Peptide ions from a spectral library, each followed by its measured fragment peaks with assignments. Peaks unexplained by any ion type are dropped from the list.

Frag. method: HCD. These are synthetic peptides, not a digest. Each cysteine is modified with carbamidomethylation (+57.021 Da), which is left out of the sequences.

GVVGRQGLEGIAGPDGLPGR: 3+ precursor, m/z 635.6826
mz:129.102 ab:0.13 a2 | mz:157.097 ab:0.04 b2 | mz:242.150 ab:0.04 internal GIA | mz:243.134 ab:0.04 internal LE | mz:270.109 ab:0.05 internal GPD |
mz:329.193 ab:0.34 y3 | mz:356.193 ab:0.74 y7²⁺ | mz:384.704 ab:0.40 y8²⁺ | mz:420.223 ab:0.20 y9²⁺ | mz:442.276 ab:0.04 y4 |
mz:477.263 ab:0.29 b10²⁺ | mz:499.300 ab:0.23 y5 | mz:505.272 ab:0.05 y11²⁺ | mz:524.800 ab:0.05 b11-H2O²⁺ | mz:533.805 ab:0.20 b11²⁺ |
mz:560.314 ab:0.05 b12-H2O²⁺ | mz:569.326 ab:0.18 b12²⁺ | mz:597.836 ab:0.09 b13²⁺ | mz:614.328 ab:0.14 y6 | mz:629.679 ab:0.06 precursor-H2O³⁺ |
mz:711.379 ab:0.69 y7 | mz:767.453 ab:0.06 b8 | mz:768.400 ab:1.00 y8 | mz:825.440 ab:0.10 y17²⁺ | mz:839.438 ab:0.66 y9 |
mz:874.976 ab:0.09 y18²⁺ | mz:896.502 ab:0.14 b9 | mz:953.517 ab:0.41 b10 | mz:1009.537 ab:0.08 y11 | mz:1066.602 ab:0.19 b11 |
mz:1137.639 ab:0.24 b12 | mz:1194.662 ab:0.19 b13
Conf.: almost certain, 99%

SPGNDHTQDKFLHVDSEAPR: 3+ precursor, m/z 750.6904
mz:157.097 ab:0.06 a2 | mz:343.209 ab:0.10 y3 | mz:455.723 ab:0.16 y8²⁺ | mz:471.185 ab:0.12 b5 | mz:559.285 ab:0.10 y5 |
mz:649.847 ab:0.32 y11²⁺ | mz:670.319 ab:0.06 y17³⁺ | mz:670.818 ab:0.14 b12²⁺ | mz:674.312 ab:0.14 y6 | mz:689.327 ab:0.44 y18³⁺ |
mz:689.663 ab:0.61 y18³⁺ iso1 | mz:721.680 ab:0.09 y19³⁺ | mz:722.013 ab:0.21 y19³⁺ iso1 | mz:739.346 ab:0.30 b13²⁺ | mz:744.687 ab:1.00 precursor-H2O³⁺ |
mz:771.385 ab:0.05 y13²⁺ | mz:773.382 ab:0.22 y7 | mz:788.882 ab:0.21 b14²⁺ | mz:821.917 ab:0.06 y14²⁺ | mz:846.393 ab:0.10 b15²⁺ |
mz:890.444 ab:0.21 y15²⁺ | mz:910.437 ab:0.13 y8 | mz:952.376 ab:0.08 b9 | mz:954.434 ab:0.09 b17²⁺ | mz:1033.489 ab:0.14 y18²⁺
Conf.: almost certain, 99%

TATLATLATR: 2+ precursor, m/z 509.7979
mz:145.097 ab:0.25 a2 | mz:173.092 ab:0.40 b2 | mz:175.119 ab:0.05 y1 | mz:187.144 ab:0.12 internal TL-CO | mz:197.129 ab:0.02 internal TL-H2O |
mz:215.139 ab:0.17 internal TL | mz:246.144 ab:0.02 a3 | mz:256.129 ab:0.16 b3-H2O | mz:268.165 ab:0.03 internal ATL-H2O | mz:274.139 ab:0.26 b3 |
mz:276.167 ab:0.06 y2 | mz:286.176 ab:0.04 internal ATL | mz:347.203 ab:0.15 y3 | mz:359.231 ab:0.02 a4 | mz:369.213 ab:0.23 b4-H2O |
mz:373.232 ab:0.03 y7²⁺ | mz:387.223 ab:0.07 b4 | mz:414.750 ab:0.31 y8-H2O²⁺ | mz:423.756 ab:0.20 y8²⁺ | mz:430.266 ab:0.02 a5 |
mz:440.249 ab:0.11 b5-H2O | mz:442.277 ab:0.25 y4-H2O | mz:450.269 ab:0.05 y9-H2O²⁺ | mz:458.262 ab:0.08 b5 | mz:460.287 ab:0.16 y4 |
mz:500.792 ab:1.00 precursor-H2O²⁺ | mz:541.297 ab:0.03 b6-H2O | mz:561.335 ab:0.62 y5 | mz:614.361 ab:0.04 y6-H2O | mz:632.372 ab:1.00 y6 |
mz:654.381 ab:0.04 b7-H2O | mz:745.456 ab:0.41 y7 | mz:828.493 ab:0.04 y8-H2O | mz:846.504 ab:0.62 y8 | mz:917.541 ab:0.03 y9
Conf.: almost certain, 99%